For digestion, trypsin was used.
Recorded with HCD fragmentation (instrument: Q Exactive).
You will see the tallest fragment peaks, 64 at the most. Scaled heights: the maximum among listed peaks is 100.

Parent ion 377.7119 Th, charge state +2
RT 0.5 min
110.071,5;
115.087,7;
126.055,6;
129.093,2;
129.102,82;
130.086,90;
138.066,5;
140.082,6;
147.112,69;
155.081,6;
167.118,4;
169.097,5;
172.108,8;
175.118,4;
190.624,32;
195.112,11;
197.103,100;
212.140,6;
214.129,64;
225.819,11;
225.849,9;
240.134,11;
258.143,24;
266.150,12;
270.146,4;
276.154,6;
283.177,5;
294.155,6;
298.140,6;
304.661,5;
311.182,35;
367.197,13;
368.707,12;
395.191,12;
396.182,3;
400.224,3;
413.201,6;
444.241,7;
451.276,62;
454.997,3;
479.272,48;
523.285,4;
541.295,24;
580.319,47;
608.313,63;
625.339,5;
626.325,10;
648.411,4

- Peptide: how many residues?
  It contains 7 residues.

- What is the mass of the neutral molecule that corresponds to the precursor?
  Neutral mass: 753.409 Da; formula: (m/z − 1.00728) × 2.

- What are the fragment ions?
  147.112 y1+ +K; 276.154 y2+ +E; 444.241 y4+ +PA; 541.295 y5+ +P; 214.129 b2+ +GR; 311.182 b3+ +P; 479.272 b5+ +PA; 608.313 b6+ +E; 304.661 b6++; 129.102 y1-H2O+; 130.086 y1-NH3+; 258.143 y2-H2O+; 523.285 y5-H2O+; 197.103 b2-NH3+; 294.155 b3-NH3+; 451.276 a5+; 580.319 a6+; 368.707 prec-H2O++; 167.118 internal PP-CO; 169.097 internal PA; 195.112 internal PP; 266.150 internal PPA; 298.140 internal PAE; 395.191 internal PPAE

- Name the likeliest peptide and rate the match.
  GRPPAEK
Reliability: strong

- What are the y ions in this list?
  y1, y2, y4 and y5.

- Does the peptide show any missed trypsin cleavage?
  The peptide contains none.

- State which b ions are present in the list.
  b2, b3, b5 and b6.

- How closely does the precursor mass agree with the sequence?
  Error -5.4 ppm vs. calculated m/z 377.7139.